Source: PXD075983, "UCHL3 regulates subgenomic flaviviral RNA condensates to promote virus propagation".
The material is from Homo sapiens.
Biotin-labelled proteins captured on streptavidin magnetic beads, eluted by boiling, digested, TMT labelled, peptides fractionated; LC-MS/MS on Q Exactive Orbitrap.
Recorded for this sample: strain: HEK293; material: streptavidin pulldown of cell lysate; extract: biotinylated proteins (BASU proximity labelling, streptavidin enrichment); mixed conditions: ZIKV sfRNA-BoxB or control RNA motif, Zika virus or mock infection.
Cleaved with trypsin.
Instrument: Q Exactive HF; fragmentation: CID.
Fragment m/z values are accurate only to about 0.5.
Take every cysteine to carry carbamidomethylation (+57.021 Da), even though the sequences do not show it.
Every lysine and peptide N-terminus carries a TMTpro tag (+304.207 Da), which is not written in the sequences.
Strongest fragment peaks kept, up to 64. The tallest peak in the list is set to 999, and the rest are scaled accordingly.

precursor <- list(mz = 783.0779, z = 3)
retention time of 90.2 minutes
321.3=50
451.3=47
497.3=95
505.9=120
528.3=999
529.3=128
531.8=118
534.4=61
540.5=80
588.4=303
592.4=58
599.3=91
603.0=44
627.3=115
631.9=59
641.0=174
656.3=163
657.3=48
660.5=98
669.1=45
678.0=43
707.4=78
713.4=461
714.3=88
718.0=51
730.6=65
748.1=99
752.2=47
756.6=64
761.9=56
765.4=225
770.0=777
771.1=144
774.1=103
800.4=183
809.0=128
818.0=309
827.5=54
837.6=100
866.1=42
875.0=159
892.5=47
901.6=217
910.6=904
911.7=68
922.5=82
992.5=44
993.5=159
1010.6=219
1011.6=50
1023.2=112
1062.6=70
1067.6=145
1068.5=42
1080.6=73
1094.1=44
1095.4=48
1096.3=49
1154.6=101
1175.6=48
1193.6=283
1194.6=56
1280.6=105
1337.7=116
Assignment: SSIDSQASLSGPLSGGAPGAGAR
Probability: 0.99
Competing matches: none close
Modified residues: only the fixed ones | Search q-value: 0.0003 | Source protein: Coiled-coil domain-containing protein 85C (CCDC85C, A6NKD9) | Location: 178-200 | Neutral mass: 2346.212 Da
Fragment ions: a2 at 451.3, y12++ at 505.9, y6 at 528.3, y6 13C at 529.3, y13++ at 534.4, b3 at 592.4, y7 at 599.3, b10++ at 641.0, y8 at 656.3, y8 13C at 657.3, b11-H2O++ at 660.5, y16++ at 678.0, b4 at 707.4, y9 at 713.4, y9 13C at 714.3, b12++ at 718.0, b13-H2O++ at 765.4, y10 at 800.4, b14-H2O++ at 809.0, b14++ at 818.0, b15-H2O++ at 837.6, b16-H2O++ at 866.1, b16++ at 875.0, b17-H2O++ at 901.6, b17++ at 910.6, b6 at 922.5, y12-H2O at 992.5, b7 at 993.5, y12 at 1010.6, y12 13C at 1011.6, b20++ at 1023.2, b8-H2O at 1062.6, y13 at 1067.6, y13 13C at 1068.5, b8 at 1080.6, y14 at 1154.6, b9-H2O at 1175.6, b9 at 1193.6, b9 13C at 1194.6, b10 at 1280.6, b11 at 1337.7